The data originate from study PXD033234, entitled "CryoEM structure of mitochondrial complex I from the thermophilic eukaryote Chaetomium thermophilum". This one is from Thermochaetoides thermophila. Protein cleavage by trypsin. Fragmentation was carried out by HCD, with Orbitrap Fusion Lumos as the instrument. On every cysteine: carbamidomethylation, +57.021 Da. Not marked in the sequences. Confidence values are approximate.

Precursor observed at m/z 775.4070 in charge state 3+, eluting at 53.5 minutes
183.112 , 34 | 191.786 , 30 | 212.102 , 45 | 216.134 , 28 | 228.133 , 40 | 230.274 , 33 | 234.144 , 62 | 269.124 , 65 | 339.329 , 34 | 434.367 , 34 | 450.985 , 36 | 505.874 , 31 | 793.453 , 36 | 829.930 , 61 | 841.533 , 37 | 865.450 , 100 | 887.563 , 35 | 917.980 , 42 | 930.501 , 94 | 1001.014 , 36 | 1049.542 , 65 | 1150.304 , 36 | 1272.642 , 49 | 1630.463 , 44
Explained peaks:
internal NP	212.102
y2-H2O+	216.134
b2+	228.133
y2+	234.144
internal PNG	269.124
y15++	829.930
y16++	865.450
y8+	930.501
Best hit: INPNGVAAMALDVQHLAEFVSK, 90%
Molecular formula: C103H166N28O31S; Calculated monoisotopic mass: 2323.1995 Da; Precursor mass error: -0.1 ppm; Share of listed intensity explained: 45%; Backbone bonds with an ion: 5 of 21; Protein: Exocyst complex component SEC15 (CTHT_0022530, G0S4E5); Protein's organism: Chaetomium thermophilum; Precursor neutral mass: 2323.199 Da; Order not fixed by the main ion series: I1-N2, P3-V6, A8-Q14, H15-V20, S21-K22